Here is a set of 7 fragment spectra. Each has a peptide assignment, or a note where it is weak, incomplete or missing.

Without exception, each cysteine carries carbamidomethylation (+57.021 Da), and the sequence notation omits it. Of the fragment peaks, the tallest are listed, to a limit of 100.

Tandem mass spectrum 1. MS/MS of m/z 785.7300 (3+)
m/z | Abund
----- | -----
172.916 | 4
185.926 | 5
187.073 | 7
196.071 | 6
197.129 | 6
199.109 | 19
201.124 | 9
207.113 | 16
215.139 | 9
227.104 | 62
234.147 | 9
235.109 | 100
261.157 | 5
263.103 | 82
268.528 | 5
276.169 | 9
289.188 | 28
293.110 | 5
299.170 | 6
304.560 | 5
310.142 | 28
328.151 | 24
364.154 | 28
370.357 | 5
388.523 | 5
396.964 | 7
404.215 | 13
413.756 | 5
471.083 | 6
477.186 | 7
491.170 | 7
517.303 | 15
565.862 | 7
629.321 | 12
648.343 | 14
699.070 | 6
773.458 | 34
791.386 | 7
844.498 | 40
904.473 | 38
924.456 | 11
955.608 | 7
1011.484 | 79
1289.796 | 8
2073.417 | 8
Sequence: FKKEEEIPETISFEMLDAAK
Assignment confidence: very likely
Modified residues: none | Calculated monoisotopic mass: 2354.1716 Da | Precursor error: -1.4 ppm | Matched intensity: 37% | Protein's organism: Mus musculus
Fragment annotation: 1011.484 [y9], 904.473 [b7], 289.188 [y3], 310.142 [int(PET-H2O)], 364.154 [int(SFE)], 328.151 [int(PET)], 517.303 [y5], 648.343 [y6], 404.215 [y4], 924.456 [y8], 276.169 [b2], 201.124 [y2-NH3], 791.386 [b6]

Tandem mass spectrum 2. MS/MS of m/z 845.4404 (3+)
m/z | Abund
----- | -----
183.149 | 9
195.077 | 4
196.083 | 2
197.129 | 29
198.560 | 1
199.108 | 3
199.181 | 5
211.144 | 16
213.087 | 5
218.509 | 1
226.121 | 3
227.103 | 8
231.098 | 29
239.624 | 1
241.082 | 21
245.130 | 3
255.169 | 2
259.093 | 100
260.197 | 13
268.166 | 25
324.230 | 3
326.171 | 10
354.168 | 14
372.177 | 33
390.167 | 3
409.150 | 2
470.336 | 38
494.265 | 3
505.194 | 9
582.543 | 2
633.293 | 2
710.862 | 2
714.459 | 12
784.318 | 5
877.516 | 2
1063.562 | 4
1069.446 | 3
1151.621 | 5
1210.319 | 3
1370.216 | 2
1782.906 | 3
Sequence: EEIIPVAPEYDKSGEYPFPLIK
Assignment confidence: very likely
Modified residues: none | Calculated monoisotopic mass: 2533.2992 Da | Precursor error: +0.1 ppm | Matched intensity: 86% | Protein's organism: Mus musculus
Fragment annotation: 259.093 [b2], 470.336 [y4], 372.177 [b3], 197.129 [int(PV)], 231.098 [a2], 268.166 [int(PVA)], 241.082 [b2-H2O], 211.144 [int(IP)], 354.168 [b3-H2O], 260.197 [y2], 714.459 [y6], 505.194 [int(PEYD)], 183.149 [int(IP-CO)], 227.103 [int(PE)], 390.167 [int(PEY)], 494.265 [int(PVAPE)], 324.230 [int(IIP)], 199.108 [int(PE-CO)], 245.130 [int(PF)], 1782.906 [y15], 877.516 [y7], 633.293 [int(PEYDK)]

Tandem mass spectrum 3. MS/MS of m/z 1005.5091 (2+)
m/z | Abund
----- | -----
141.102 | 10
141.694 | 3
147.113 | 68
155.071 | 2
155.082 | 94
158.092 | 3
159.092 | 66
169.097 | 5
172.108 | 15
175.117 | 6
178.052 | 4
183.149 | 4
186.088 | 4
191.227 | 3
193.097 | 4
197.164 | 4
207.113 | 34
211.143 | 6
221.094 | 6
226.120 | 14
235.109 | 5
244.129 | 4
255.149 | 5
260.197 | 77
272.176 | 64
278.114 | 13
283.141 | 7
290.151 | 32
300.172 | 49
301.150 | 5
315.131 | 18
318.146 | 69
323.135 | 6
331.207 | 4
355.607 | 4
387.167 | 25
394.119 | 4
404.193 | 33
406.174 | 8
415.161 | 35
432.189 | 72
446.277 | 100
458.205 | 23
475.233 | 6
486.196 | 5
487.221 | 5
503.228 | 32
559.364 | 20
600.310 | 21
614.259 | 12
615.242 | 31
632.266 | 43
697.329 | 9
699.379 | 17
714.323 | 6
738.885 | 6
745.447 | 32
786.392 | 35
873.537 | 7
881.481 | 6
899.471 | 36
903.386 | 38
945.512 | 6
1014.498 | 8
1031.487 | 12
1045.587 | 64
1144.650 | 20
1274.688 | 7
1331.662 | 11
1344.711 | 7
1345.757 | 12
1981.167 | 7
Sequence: YAPGYNAEVGDKWIWLK
Assignment confidence: very likely
Modified residues: none | Calculated monoisotopic mass: 2009.0047 Da | Precursor error: -0.5 ppm | Matched intensity: 49% | Protein's organism: Mus musculus
Fragment annotation: 446.277 [y3], 260.197 [y2], 432.189 [int(PGYN)], 318.146 [int(PGY)], 147.113 [y1], 159.092 [imm. W], 1045.587 [y8], 632.266 [int(PGYNAE)], 207.113 [a2], 745.447 [y5], 503.228 [int(PGYNA)], 1144.650 [y9], 559.364 [y4], 315.131 [int(NAE)], 226.120 [int(APG)], 406.174 [int(GYNA)], 873.537 [y6], 235.109 [b2], 301.150 [int(GDK)]

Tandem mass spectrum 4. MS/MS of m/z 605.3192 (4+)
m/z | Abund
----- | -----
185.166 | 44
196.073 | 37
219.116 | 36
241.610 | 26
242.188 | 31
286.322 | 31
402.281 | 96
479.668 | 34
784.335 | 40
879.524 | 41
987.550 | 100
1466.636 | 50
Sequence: M(+15.99)VNSNLASVEELKEIDVEVRK
Assignment confidence: toss-up
Fragment annotation: 987.550 [y8], 402.281 [y3], 219.116 [a2], 242.188 [int(LK)]

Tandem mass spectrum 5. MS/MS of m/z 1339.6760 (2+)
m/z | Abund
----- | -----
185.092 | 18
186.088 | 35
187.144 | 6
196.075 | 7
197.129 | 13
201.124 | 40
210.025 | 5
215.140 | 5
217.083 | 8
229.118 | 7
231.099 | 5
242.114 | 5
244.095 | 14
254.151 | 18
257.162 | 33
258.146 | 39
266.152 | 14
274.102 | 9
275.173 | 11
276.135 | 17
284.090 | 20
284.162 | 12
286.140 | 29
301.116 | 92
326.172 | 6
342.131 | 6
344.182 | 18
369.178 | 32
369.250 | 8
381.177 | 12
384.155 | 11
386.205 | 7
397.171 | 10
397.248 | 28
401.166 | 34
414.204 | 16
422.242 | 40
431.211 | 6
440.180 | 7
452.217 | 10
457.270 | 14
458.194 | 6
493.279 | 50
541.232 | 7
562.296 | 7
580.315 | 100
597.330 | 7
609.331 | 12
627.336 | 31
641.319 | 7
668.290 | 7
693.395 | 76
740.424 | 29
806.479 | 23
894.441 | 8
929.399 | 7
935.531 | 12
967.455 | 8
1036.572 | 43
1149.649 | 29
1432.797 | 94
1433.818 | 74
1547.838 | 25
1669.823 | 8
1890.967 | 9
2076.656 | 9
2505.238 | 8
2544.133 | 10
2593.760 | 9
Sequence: GQDLGDTTTLEDPSVITEILSAFQK
Assignment confidence: near certain
Modified residues: none | Calculated monoisotopic mass: 2677.3334 Da | Precursor error: +1.5 ppm | Matched intensity: 76% | Protein's organism: Mus musculus
Fragment annotation: 580.315 [y5], 1432.797 [y13], 301.116 [b3], 693.395 [y6], 493.279 [y4], 1036.572 [y9], 422.242 [y3], 201.124 [int(LS)], 258.146 [y2-NH3], 186.088 [b2], 401.166 [int(DLGD)], 257.162 [y2-H2O], 627.336 [int(PSVITE)], 286.140 [int(DLG)], 1149.649 [y10], 397.248 [int(PSVI)], 1547.838 [y14], 806.479 [y7], 284.090 [b3-NH3], 185.092 [int(PS)], 344.182 [int(TLE)], 276.135 [int(FQ)], 414.204 [b4], 457.270 [int(ITEI)], 266.152 [int(PSV-H2O)], 244.095 [int(QD)], 197.129 [int(TL-H2O)], 284.162 [int(PSV)], 935.531 [y8], 275.173 [y2], 397.171 [b4-NH3], 274.102 [int(GDT)], 217.083 [int(DT)], 229.118 [int(DL)], 386.205 [a4], 562.296 [y5-H2O], 187.144 [int(TL-CO)], 342.131 [int(EDP)], 326.172 [int(TLE-H2O)], 215.140 [int(TL)], 231.099 [int(TE)]

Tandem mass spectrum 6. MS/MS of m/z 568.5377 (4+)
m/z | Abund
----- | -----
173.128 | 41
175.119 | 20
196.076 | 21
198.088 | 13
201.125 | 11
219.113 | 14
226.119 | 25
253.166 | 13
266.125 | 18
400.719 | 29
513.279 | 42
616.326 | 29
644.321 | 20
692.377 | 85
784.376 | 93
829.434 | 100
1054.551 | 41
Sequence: IRENMASLQSSPQHQELFR
Assignment confidence: very likely
Modified residues: none | Calculated monoisotopic mass: 2270.1226 Da | Precursor error: -0.4 ppm | Matched intensity: 88% | Protein's organism: Mus musculus
Fragment annotation: 829.434 [y6], 784.376 [b7-H2O], 692.377 [y5], 513.279 [b4], 1054.551 [y8], 173.128 [int(SL-CO)], 616.326 [a5], 226.119 [int(PQ)], 175.119 [y1], 644.321 [b5], 266.125 [int(QH)], 253.166 [b2-NH3], 201.125 [int(SL)]

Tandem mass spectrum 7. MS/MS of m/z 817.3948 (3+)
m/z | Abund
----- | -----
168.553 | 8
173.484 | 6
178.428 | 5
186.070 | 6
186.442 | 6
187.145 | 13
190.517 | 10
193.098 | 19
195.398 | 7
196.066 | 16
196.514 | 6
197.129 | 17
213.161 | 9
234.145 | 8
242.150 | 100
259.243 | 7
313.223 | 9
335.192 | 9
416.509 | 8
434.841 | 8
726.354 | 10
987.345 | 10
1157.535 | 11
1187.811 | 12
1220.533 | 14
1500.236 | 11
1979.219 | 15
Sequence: GALVLGYEGWLAGYQM(+15.99)NFETSK
Assignment confidence: toss-up
Fragment annotation: 242.150 [b3], 1220.533 [y10], 335.192 [y3], 234.145 [y2]

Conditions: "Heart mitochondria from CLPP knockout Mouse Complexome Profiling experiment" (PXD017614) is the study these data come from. This sample is of Mus musculus origin. The digestion used trypsin. Instrument = Q Exactive. Note that fragments of known charge are reported as if singly charged.